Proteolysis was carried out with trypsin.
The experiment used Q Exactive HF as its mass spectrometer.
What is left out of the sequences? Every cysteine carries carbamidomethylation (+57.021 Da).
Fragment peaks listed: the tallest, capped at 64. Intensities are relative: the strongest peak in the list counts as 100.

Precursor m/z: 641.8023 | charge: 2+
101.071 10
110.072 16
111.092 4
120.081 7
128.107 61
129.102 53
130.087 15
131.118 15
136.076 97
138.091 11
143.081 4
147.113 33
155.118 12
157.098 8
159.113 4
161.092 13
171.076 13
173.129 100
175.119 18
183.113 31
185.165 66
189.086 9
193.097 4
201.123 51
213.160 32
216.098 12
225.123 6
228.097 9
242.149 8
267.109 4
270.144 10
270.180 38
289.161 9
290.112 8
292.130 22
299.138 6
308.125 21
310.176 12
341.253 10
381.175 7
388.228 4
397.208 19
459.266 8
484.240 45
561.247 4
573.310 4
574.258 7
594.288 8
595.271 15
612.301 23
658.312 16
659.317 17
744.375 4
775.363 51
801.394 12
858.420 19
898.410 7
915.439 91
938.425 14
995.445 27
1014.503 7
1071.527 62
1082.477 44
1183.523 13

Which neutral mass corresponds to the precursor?
Using (m/z − 1.00728) × 2, the mass is 1281.590 Da.

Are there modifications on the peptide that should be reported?
No.

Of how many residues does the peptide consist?
11 residues long.

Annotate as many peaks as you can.
147.113 -> y(1) +K, 310.176 -> y(2) +Y, 397.208 -> y(3) +S, 484.240 -> y(4) +S, 612.301 -> y(5) +Q, 775.363 -> y(6) +Y, 938.425 -> y(7) +Y, 995.445 -> y(8) +G, 1082.477 -> y(9) +S, 1183.523 -> y(10) +T, 201.123 -> b(2) +VT, 129.102 -> y(1)-H2O, 130.087 -> y(1)-NH3, 594.288 -> y(5)-H2O, 595.271 -> y(5)-NH3, 183.113 -> b(2)-H2O, 270.144 -> b(3)-H2O, 173.129 -> a(2), 161.092 -> internal TS-CO, 171.076 -> internal TS-H2O, 189.086 -> internal TS, 216.098 -> internal QS, 290.112 -> internal SGY-H2O, 292.130 -> internal YQ, 308.125 -> internal SGY, 101.071 -> immonium Q, 136.076 -> immonium Y

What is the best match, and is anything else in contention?
VTSGYYQSSYK 0.99

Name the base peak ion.
The peak at m/z 173.129 is the ion a(2), which here means the first 2 residues (VT), charge 1+, minus CO.

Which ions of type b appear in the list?
b2.

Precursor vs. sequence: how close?
The theoretical m/z is 641.8011, which gives an error of +1.8 ppm.

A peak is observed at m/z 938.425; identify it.
mz=938.425; ion=y(7); description=the last 7 residues (YYQSSYK), charge 1+